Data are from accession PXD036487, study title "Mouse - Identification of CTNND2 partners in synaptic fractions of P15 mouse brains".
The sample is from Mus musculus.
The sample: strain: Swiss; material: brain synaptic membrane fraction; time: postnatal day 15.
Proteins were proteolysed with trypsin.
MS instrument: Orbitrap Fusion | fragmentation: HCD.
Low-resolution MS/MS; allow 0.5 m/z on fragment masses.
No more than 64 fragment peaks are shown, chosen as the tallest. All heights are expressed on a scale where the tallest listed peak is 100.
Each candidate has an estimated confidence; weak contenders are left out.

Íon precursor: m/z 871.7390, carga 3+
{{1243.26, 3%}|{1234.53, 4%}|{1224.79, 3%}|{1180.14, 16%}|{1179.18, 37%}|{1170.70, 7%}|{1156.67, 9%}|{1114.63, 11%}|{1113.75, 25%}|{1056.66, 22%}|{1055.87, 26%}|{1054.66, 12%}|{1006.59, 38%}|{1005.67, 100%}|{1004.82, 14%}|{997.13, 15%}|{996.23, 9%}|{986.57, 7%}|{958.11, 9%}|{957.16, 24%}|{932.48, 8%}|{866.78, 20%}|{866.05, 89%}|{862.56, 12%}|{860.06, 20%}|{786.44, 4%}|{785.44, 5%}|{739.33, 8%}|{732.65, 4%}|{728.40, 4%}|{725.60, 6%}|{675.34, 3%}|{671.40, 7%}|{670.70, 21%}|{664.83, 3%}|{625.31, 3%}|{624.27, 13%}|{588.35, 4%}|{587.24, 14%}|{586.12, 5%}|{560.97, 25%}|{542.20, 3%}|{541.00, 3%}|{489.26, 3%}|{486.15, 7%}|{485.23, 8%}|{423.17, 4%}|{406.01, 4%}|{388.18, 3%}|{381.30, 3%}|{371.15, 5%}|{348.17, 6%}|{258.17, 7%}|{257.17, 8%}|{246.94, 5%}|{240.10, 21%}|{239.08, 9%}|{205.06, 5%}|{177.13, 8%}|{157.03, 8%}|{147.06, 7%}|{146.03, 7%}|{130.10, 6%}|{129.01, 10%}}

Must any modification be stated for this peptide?
Negative.

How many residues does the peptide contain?
22 residues.

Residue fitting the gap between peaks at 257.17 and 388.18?
The gap comes to 131.01. The residue that fits is methionine (M), residue mass 131.04.

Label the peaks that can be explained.
1005.67 [y17 2+], 866.05 [parent-H2O 3+], 1179.18 [y20 2+], 1055.87 [y18 2+], 1113.75 [y19 2+ or y9], 957.16 [y16 2+], 240.10 [b2-NH3], 670.70 [y17 3+ or y11-NH3 2+], 587.24 [b5-NH3], 624.27 [y5], 129.01 [y1-H2O or b2 2+], 239.08 [b2-H2O], 485.23 [b4-H2O], 257.17 [b2], 739.33 [y6], 986.57 [b17-H2O 2+], 147.06 [y1], 371.15 [b3-NH3], 785.44 [y13 2+], 423.17 [y3], 588.35 [b5-NH3 iso1], 1243.26 [y21 2+], 625.31 [y5 iso1], 388.18 [b3]

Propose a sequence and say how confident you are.
1. QQMDTPPVFRGNEQFVDNSFEK, 0.99

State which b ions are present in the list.
b2 and b3.

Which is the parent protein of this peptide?
Centriolar coiled-coil protein of 110 kDa (Ccp110, Q7TSH4), residues 561 to 582.